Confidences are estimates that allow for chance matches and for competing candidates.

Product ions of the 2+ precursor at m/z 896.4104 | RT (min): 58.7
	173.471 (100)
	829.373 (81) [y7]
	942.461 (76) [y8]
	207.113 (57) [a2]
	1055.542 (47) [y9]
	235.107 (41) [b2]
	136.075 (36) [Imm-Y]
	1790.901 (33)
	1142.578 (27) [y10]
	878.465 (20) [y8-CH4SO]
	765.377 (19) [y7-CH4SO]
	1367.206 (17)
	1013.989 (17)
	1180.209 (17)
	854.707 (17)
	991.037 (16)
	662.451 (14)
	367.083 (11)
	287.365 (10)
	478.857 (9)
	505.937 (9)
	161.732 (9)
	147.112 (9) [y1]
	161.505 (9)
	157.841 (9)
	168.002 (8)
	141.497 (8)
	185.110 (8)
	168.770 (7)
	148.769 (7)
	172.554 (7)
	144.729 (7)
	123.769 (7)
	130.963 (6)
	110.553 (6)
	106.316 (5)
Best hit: AYADDNSLLFM[+15.9949]ETSAK
Match confidence: 90%
PTMs: oxidation on M11 | Precursor neutral mass: 1790.806 Da

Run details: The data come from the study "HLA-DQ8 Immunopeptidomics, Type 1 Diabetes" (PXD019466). Taxonomy: Homo sapiens. Conditions of this sample: material: B lymphoblastoid cells (EBV-transformed), HLA-DQ8 immunopurified peptides; extract: anti-HLA-DQ immunoaffinity, acid elution. No protease was used to prepare these peptides. Instrument = Orbitrap Fusion.